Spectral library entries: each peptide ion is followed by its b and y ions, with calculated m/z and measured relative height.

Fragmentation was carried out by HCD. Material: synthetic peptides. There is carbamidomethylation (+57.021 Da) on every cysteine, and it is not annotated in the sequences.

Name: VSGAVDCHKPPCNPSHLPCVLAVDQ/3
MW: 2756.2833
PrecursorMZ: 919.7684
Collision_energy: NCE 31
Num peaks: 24
147.076 519 y1
187.108 95 b2
244.129 67 b3
262.103 999 y2
315.166 132 b4
361.172 181 y3
432.209 103 y4
529.262 32 b6
545.293 26 y5
689.292 22 b7
711.816 36 b13 2+
826.351 155 b8
872.388 241 b16 2+
901.445 111 y8
902.429 165 y16 2+
928.930 968 b17 2+
954.446 452 b9
1057.472 198 b19 2+
1107.006 376 b20 2+
1115.022 38 y19 2+
1163.548 322 b21 2+
1199.067 544 b22 2+
1248.601 203 b23 2+
1306.114 126 b24 2+

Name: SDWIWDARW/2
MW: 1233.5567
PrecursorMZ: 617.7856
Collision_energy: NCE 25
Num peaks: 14
203.066 38 b2
205.097 106 y1
361.198 24 y2
389.146 483 b3
423.716 12 y6 2+
432.235 155 y3
502.230 124 b4
516.756 84 y7 2+
547.262 200 y4
688.309 40 b5
733.342 999 y5
846.426 370 y6
1030.474 47 b8
1032.505 71 y7

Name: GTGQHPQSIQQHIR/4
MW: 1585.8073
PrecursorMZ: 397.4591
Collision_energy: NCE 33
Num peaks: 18
159.076 324 b2
175.119 589 y1
213.135 76 y3 2+
288.203 391 y2
369.540 599 y9 3+
415.227 529 y10 3+
425.262 639 y3
441.251 151 y7 2+
471.573 184 b13 3+
476.920 692 y12 3+
505.281 91 y8 2+
553.320 670 y4
553.807 999 y9 2+
622.336 140 y10 2+
681.379 739 y5
794.463 128 y6
881.495 419 y7
1009.554 92 y8

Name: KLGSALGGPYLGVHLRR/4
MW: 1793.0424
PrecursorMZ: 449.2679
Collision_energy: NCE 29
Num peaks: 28
175.119 39 y1
242.186 5 b2
285.684 21 b6 2+
291.185 11 y4 2+
299.208 7 b3
314.195 38 b7 2+
340.719 7 y5 2+
342.706 12 b8 2+
369.230 217 y6 2+
370.889 451 y9 3+
389.896 68 y10 3+
408.904 7 y11 3+
425.772 268 y7 2+
444.304 5 y3
446.598 4 y12 3+
457.277 450 b5
499.288 10 y14 3+
507.304 349 y8 2+
555.830 469 y9 2+
570.361 77 b6
581.363 9 y4
584.341 179 y10 2+
612.852 999 y11 2+
627.382 47 b7
669.394 26 y12 2+
684.404 96 b8
737.453 3 y6
944.520 14 b10

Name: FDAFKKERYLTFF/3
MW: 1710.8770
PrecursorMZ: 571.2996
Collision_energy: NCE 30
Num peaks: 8
166.086 999 y1
263.103 227 b2
313.155 235 y2
649.848 115 b10 2+
700.372 630 b11 2+
725.398 208 y11 2+
773.906 421 b12 2+
782.912 232 y12 2+

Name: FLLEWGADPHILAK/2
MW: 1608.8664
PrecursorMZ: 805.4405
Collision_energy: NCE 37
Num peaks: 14
147.113 317 y1
218.150 143 y2
261.160 999 b2
331.234 132 y3
374.244 189 b3
444.318 147 y4
503.286 56 b4
581.377 49 y5
678.430 978 y6
793.457 48 y7
864.494 59 y8
921.515 271 y9
1107.595 141 y10
1236.637 71 y11

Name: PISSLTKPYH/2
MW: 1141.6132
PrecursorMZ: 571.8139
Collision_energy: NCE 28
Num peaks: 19
156.077 458 y1
211.144 495 b2
298.176 194 b3
319.140 53 y2
385.208 58 b4
416.193 434 y3
423.229 32 y7 2+
466.745 241 y8 2+
498.292 44 b5
523.287 152 y9 2+
544.288 119 y4
599.340 43 b6
645.336 198 y5
727.435 56 b7
758.420 106 y6
845.452 174 y7
932.484 999 y8
987.551 92 b9
1045.568 138 y9

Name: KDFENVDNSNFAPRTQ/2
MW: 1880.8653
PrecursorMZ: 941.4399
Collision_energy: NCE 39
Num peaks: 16
147.076 133 y1
244.129 565 b2
248.124 172 y2
391.198 105 b3
501.278 999 y4
520.240 210 b4
572.315 430 y5
634.283 51 b5
719.383 306 y6
833.426 141 y7
848.378 52 b7
920.458 330 y8
1034.501 628 y9
1149.528 539 y10
1248.597 171 y11
1362.640 117 y12

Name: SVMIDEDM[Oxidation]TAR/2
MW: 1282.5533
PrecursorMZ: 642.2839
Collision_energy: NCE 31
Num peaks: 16
175.119 74 y1
187.108 622 b2
246.156 27 y2
318.148 326 b3
347.204 48 y3
431.232 21 b4
483.713 33 y8 2+
494.239 86 y4
549.234 35 y9 2+
609.266 129 y5
675.302 24 b6
738.309 232 y6
790.329 95 b7
853.336 999 y7
966.420 523 y8
1097.460 407 y9